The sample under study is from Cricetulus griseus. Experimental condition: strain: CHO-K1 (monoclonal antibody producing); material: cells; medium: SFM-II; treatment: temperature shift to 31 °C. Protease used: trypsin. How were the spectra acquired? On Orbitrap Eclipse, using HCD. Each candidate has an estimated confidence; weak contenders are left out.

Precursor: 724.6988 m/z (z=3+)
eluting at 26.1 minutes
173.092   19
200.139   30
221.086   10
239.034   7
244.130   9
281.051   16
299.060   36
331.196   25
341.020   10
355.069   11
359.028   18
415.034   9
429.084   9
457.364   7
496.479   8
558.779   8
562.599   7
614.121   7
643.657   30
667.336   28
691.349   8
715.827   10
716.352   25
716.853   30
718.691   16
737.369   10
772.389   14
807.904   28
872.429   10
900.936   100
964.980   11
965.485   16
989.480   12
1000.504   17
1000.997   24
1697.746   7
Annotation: 331.196 -> y3; 558.779 -> y12 2+; 772.389 -> y16 2+; 807.904 -> y17 2+; 872.429 -> y18 2+; 900.936 -> y19 2+; 964.980 -> y20 2+; 643.657 -> y20 3+; 1000.504 -> y21 2+; 667.336 -> y21 3+; 173.092 -> b2; 244.130 -> b3; 718.691 -> parent-H2O 3+; 200.139 -> int. AK; 965.485 -> y20 2+ isotope; 1000.997 -> y21 2+ isotope
Best match: TAAKGEAAAERPGESAVASSPSK
Assignment confidence: 90%
Elemental formula: C89H150N28O35
Calculated mass: 2171.0818 Da
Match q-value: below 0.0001
Order not shown by the fragments: T1-A2, A8-R11, P12-S20, P21-K23